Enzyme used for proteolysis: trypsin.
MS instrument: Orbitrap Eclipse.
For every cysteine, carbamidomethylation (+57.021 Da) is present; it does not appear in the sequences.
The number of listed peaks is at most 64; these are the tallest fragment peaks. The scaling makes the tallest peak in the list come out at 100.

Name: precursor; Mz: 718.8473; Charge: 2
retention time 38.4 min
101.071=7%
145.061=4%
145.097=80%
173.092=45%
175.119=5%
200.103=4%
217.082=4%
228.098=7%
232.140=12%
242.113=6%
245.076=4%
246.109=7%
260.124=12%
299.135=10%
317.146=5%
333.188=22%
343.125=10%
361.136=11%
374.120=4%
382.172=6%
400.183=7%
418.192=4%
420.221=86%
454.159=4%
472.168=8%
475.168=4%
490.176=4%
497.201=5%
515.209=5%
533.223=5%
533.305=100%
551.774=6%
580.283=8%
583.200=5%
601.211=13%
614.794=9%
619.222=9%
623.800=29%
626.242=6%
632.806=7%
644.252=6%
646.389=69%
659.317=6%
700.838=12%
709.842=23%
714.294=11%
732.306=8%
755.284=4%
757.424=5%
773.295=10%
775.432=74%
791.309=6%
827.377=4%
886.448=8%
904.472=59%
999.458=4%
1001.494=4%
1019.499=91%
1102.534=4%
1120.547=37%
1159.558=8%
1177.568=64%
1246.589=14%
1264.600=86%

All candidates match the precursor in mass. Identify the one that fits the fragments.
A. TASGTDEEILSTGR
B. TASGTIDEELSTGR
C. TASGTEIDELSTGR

Selected: A, TASGTDEEILSTGR.

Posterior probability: 99%
Annotation: 175.12 = y1, 232.14 = y2, 333.19 = y3, 420.22 = y4, 533.31 = y5, 646.39 = y6, 775.43 = y7, 904.47 = y8, 1019.50 = y9, 1120.55 = y10, 1177.57 = y11, 1264.60 = y12, 632.81 = y12²⁺, 173.09 = b2, 260.12 = b3, 317.15 = b4, 418.19 = b5, 533.22 = b6, 791.31 = b8, 757.42 = y7-H2O, 1001.49 = y9-H2O, 1102.53 = y10-H2O, 551.77 = y10-H2O²⁺, 1159.56 = y11-H2O, 580.28 = y11-H2O²⁺, 1246.59 = y12-H2O, 623.80 = y12-H2O²⁺, 659.32 = y13-H2O²⁺, 242.11 = b3-H2O, 299.14 = b4-H2O, 400.18 = b5-H2O, 515.21 = b6-H2O, 644.25 = b7-H2O, 773.30 = b8-H2O, 999.46 = b10-H2O, 145.10 = a2, 709.84 = p-H2O²⁺, 145.06 = internal-SG, 217.08 = internal-TD, 228.10 = internal-SGT-H2O, 245.08 = internal-DE, 246.11 = internal-SGT, 361.14 = internal-SGTD, 374.12 = internal-DEE, 475.17 = internal-TDEE